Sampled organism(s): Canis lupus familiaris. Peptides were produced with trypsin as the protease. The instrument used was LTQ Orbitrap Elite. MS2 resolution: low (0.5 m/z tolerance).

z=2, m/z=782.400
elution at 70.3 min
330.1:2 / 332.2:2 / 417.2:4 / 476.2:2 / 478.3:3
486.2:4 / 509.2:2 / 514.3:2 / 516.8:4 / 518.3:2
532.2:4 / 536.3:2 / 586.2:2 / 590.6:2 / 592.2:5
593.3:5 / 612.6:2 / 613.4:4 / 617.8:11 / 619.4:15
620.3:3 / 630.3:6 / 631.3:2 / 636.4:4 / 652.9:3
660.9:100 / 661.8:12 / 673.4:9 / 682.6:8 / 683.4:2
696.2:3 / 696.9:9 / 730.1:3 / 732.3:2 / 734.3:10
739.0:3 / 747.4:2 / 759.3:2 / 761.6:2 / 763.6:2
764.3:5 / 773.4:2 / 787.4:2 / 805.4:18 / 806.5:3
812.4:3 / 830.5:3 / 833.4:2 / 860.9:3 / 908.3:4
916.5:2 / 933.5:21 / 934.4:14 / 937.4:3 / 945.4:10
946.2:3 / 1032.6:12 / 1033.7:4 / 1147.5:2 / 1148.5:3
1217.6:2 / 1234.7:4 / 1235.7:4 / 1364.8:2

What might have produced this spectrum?
- SLESDVKADTSGNLK	99%

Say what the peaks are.
330.1 -> b3, 417.2 -> b4, 514.3 -> b5-H2O, 516.8 -> y10^2, 518.3 -> y5, 532.2 -> b5, 613.4 -> b6-H2O, 617.8 -> y12^2, 619.4 -> y6, 620.3 -> y6 13C, 673.4 -> y13-H2O^2, 734.3 -> y7, 739.0 -> y14^2, 759.3 -> b7, 787.4 -> y8-H2O, 805.4 -> y8, 806.5 -> y8 13C, 812.4 -> b8-H2O, 830.5 -> b8, 916.5 -> y9-NH3, 933.5 -> y9, 934.4 -> y9 13C, 945.4 -> b9, 946.2 -> b9 13C, 1032.6 -> y10, 1033.7 -> y10 13C, 1147.5 -> y11, 1217.6 -> y12-NH3, 1234.7 -> y12

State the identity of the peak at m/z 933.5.
The ion y9 accounts for m/z 933.5: the last 9 residues (KADTSGNLK), charge 1+.

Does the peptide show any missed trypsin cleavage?
Missed cleavages: 1; C-terminal to K7.

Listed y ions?
y5, y6, y7, y8, y9, y10, y11, y12 and y14.